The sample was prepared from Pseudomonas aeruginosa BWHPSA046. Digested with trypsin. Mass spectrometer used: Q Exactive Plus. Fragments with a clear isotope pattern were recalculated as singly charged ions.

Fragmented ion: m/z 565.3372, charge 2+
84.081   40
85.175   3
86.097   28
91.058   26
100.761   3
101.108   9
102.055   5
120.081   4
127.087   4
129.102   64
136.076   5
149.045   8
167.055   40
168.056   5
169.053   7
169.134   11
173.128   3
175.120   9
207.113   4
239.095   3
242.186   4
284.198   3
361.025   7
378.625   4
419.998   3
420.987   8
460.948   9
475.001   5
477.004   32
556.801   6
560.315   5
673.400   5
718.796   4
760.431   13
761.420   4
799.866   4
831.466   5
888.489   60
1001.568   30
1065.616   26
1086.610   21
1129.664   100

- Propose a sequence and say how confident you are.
  #1 KLGASLTVNAR (near certain)

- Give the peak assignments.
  [(84.08, "imm. K-NH3"), (86.10, "imm. L/I"), (101.11, "a(1)+"), (175.12, "y(1)+"), (242.19, "b(2)+"), (560.32, "y(5)+"), (673.40, "y(6)+"), (760.43, "y(7)+"), (831.47, "y(8)+"), (888.49, "y(9)+"), (1001.57, "y(10)+"), (1129.66, "prec+")]

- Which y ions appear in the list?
  y1, y5, y6, y7, y8, y9 and y10.

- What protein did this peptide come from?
  alcohol dehydrogenase (adhP, A0A0C6F4Y3), residues 212 to 222 (shared; other genes: 1).